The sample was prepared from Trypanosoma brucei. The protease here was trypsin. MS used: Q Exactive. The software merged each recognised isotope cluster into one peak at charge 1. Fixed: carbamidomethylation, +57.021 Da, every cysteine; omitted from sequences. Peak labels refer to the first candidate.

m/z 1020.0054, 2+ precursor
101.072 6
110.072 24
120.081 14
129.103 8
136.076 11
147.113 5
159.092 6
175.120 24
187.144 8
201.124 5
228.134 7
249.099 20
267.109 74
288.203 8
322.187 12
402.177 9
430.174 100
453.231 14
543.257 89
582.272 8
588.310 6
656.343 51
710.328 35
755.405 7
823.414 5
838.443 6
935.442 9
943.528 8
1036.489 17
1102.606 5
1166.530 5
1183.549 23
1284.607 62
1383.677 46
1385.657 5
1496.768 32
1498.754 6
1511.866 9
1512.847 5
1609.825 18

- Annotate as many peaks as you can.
  110.072 = H immonium, 120.081 = F immonium, 136.076 = Y immonium, 175.120 = y_1, 201.124 = internal VT, 249.099 = b_2-H2O, 267.109 = b_2, 288.203 = y_2, 402.177 = a_3, 430.174 = b_3, 543.257 = b_4, 656.343 = b_5, 755.405 = b_6, 838.443 = b_7-H2O, 935.442 = y_7, 1036.489 = y_8, 1166.530 = y_9-NH3, 1183.549 = y_9, 1284.607 = y_10, 1383.677 = y_11, 1496.768 = y_12

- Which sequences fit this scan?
  - (+42.01)-SHYLLVTFTFNCPEIR, firm